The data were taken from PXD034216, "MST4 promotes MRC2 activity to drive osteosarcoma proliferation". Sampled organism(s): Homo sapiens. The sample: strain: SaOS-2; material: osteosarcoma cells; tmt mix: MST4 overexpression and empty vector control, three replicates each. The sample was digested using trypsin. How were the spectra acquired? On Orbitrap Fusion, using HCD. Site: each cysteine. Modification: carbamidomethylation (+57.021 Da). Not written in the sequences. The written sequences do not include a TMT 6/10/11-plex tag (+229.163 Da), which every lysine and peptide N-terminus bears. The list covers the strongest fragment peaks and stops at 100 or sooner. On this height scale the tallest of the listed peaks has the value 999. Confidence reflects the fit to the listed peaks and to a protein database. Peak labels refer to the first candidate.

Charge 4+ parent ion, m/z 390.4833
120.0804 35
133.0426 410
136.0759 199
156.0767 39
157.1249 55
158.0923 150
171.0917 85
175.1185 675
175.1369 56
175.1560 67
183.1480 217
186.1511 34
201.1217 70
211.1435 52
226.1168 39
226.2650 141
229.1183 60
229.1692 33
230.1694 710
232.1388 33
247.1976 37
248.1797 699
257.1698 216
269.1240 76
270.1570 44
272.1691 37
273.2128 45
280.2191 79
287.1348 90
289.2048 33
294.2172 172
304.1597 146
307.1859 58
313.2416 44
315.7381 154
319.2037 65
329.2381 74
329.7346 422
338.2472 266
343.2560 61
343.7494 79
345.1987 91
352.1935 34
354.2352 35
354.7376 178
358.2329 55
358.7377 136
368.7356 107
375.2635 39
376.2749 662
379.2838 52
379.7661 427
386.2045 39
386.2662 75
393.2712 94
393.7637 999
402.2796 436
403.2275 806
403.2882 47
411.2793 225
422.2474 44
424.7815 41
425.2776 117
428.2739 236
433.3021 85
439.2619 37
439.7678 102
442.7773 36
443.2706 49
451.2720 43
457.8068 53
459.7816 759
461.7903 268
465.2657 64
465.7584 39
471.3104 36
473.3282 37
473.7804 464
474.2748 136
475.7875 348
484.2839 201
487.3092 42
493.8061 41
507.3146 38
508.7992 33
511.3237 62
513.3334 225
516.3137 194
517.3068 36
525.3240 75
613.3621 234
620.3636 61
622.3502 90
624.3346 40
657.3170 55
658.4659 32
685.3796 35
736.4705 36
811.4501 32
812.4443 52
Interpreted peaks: 175.1185 = y1+ +R; 304.1597 = y2+ +E; 403.2275 = y3+ +V; 516.3137 = y4+ +I; 613.3621 = y5+ +P; 307.1859 = y5++; 226.1168 = y7++++ +QC; 294.2172 = b1++ +K; 658.4659 = b2+ +A; 329.7346 = b2++; 393.7637 = b3++ +Q; 473.7804 = b4++ +C; 158.0923 = y1-NH3+; 287.1348 = y2-NH3+; 386.2045 = y3-NH3+; 465.2657 = b4-NH3++; 133.0426 = immonium C(cam); 230.1694 = intact tag
Rank 1: KAQCPIVER - confident, 99%
Formula: C62[13C]8H121N17[15N]2O18S
Monoisotopic mass: 1557.9067 Da
Precursor error: -1.7 ppm
Share of listed intensity explained: 38%
Cleavages seen: 8 of 8
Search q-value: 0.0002
Protein: Small ribosomal subunit protein uS7 (RPS5, P46782)
Organism: Homo sapiens
Precursor neutral mass: 1557.904 Da
Order not fixed by the main ion series: none